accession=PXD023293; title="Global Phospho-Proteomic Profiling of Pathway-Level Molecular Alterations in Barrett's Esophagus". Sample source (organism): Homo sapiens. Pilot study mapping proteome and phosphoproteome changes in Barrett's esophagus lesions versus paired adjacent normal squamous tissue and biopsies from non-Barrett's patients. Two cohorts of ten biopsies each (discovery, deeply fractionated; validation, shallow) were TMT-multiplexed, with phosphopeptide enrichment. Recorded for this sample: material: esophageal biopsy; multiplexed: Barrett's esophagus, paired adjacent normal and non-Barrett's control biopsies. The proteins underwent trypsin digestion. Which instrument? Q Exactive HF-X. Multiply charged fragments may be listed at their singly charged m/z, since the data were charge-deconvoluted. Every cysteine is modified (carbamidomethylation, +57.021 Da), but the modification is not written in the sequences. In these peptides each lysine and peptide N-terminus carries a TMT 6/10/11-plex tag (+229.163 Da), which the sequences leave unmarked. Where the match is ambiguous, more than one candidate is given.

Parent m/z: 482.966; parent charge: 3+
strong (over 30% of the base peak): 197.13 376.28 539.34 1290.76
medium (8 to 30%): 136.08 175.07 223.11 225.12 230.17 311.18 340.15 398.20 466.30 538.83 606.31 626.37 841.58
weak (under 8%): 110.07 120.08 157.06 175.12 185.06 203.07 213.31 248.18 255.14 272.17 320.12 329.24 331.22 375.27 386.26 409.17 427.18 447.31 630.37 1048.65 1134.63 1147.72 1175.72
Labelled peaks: y1+ +R 175.12; y2+ +P 272.17; y5+ +IKV 841.58; b4+ 606.31; b6++ +IK 538.83; b7+ +V 1175.72; y2-NH3+ 255.14; a7+ 1147.72; imm F 120.08; whole tag 230.17
Proposed sequence: GGFDIKVPR
Confidence in the match: strong
Chemical formula: C61[13C]8H113N15[15N]2O16 | Bond coverage: 4 of 8